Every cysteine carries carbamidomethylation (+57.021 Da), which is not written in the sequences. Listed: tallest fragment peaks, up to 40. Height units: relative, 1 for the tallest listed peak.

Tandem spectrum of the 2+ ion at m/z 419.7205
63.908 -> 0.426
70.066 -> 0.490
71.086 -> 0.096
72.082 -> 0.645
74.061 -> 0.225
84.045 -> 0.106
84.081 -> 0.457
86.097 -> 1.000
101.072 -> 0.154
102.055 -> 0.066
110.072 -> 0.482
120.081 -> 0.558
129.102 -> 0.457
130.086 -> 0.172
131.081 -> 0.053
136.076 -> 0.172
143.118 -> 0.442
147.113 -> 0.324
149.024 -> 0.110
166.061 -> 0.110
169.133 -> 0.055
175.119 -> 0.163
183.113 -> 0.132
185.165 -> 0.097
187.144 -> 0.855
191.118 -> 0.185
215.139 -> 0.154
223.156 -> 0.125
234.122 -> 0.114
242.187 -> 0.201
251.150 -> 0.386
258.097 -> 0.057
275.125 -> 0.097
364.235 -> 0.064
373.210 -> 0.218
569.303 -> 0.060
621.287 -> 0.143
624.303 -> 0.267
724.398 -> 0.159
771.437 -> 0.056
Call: TITSASMK
Probability correct: 85%
Also possible: other (15%)
Mods: none; Elemental formula: C34H63N9O13S; Error: -0.2 ppm; Source protein: Bile salt-activated lipase (Cel, Q64285); Location: 524-531; Species: Mus musculus; Observed mass: 837.426 Da
Fragment annotation: 86.097 immonium L/I | 187.144 a2 | 84.081 immonium K-NH3 | 129.102 y1-H2O | 147.113 y1 | 624.303 y6 | 74.061 a1 | 373.210 internal-ITSA | 130.086 y1-NH3 | 215.139 b2

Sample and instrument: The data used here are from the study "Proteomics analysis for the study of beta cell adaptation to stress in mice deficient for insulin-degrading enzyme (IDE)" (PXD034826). The sample was prepared from Mus musculus. Sample conditions: strain: NOD; material: pancreatic islets. The peptides come from proteins digested with trypsin. Spectra were acquired on timsTOF. Fragment m/z values are singly charged equivalents where a charge could be assigned, and as recorded otherwise.